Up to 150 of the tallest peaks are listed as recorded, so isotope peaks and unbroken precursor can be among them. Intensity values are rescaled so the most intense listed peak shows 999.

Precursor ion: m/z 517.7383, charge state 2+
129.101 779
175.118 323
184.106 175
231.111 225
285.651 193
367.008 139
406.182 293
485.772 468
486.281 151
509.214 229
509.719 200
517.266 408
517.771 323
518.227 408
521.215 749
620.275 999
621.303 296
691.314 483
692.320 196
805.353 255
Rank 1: AGTNAVDC(cam)AR
How sure: 99%
Formula: C39H67N15O16S
Calculated mass: 1033.4611 Da
Error: +0.9 ppm
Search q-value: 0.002
Precursor neutral mass: 1033.462 Da
Order not fixed by the main ion series: A1-T3, C8-A9
Interpreted peaks: 175.12 (y1), 406.18 (y3), 509.21 (parent-NH3++), 509.72 (parent-NH3++ isotope), 521.22 (y4), 620.28 (y5), 691.31 (y6), 692.32 (y6 isotope), 805.35 (y7)

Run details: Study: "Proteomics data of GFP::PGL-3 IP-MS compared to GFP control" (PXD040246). The origin of the sample is Caenorhabditis elegans. Sample conditions: material: embryos; treatment: heat stress (26 °C); extract: GFP-Trap immunoprecipitation. Digestion protease: trypsin. Fragmentation: HCD; instrument: Orbitrap Exploris 480.